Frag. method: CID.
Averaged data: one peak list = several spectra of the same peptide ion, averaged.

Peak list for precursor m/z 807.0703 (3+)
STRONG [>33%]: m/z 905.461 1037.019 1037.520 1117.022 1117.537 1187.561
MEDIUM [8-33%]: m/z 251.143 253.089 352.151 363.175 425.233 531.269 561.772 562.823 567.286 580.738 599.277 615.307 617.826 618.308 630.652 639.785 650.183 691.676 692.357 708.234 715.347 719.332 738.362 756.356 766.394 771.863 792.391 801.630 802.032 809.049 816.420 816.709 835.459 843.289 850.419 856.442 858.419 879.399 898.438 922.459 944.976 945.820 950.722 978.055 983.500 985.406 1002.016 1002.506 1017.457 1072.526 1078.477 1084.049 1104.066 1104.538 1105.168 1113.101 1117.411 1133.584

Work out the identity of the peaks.
y5 531.269; y9 1072.526; y10 1187.561; y19^2+ 1084.049; b2 253.089; b3 352.151; b7 792.391; b8 905.461; b10 1133.584; b10^2+ 567.286; b13^2+ 738.362; b16^2+ 944.976; b18^2+ 1037.019; b19^2+ 1117.022; b19^2+ isotope 1117.537

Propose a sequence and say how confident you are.
HDVTEPLLVEVDQIYHLAC[Carbamidomethyl]PA
Reliability: firm, 99%

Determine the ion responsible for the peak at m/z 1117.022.
mz=1117.022; ion=b19^2+; description=the first 19 residues (HDVTEPLLVEVDQIYHLAC), charge 2+